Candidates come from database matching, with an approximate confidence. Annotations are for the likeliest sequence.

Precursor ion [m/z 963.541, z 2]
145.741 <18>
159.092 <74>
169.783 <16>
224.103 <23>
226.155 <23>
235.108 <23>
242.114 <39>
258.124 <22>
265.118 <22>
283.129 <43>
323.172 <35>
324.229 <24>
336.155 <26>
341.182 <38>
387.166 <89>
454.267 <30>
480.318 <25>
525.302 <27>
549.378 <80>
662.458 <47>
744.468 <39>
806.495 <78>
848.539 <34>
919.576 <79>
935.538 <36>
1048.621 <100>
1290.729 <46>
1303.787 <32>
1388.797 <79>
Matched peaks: 1048.62: b9; 387.17: int(WAE); 549.38: b5; 1388.80: b13; 919.58: b8; 159.09: imm(W); 662.46: b6; 283.13: y2; 242.11: int(PGS); 341.18: int(PGSV); 848.54: b7; 454.27: int(PGSVI); 525.30: int(PGSVIA); 336.16: y3-H2O; 324.23: int(PII); 224.10: int(PGS-H2O); 235.11: int(AY); 226.16: int(PK); 265.12: y2-H2O; 258.12: int(WA)
Peptide matches:
#1 LPKPIIWAEPGSVIAAYT, probable, 90%
Elemental formula: C93H144N20O24
Theoretical neutral mass: 1925.0662 Da
Matched intensity: 74%
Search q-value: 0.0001
Measured neutral mass: 1925.067 Da
Order not fixed by the main ion series: L1-I5, P10-V13, I14-A16, Y17-T18

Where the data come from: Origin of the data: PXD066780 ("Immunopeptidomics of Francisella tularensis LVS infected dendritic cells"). The analysis was done without digesting the sample with a protease. Instrument for these spectra: Q Exactive.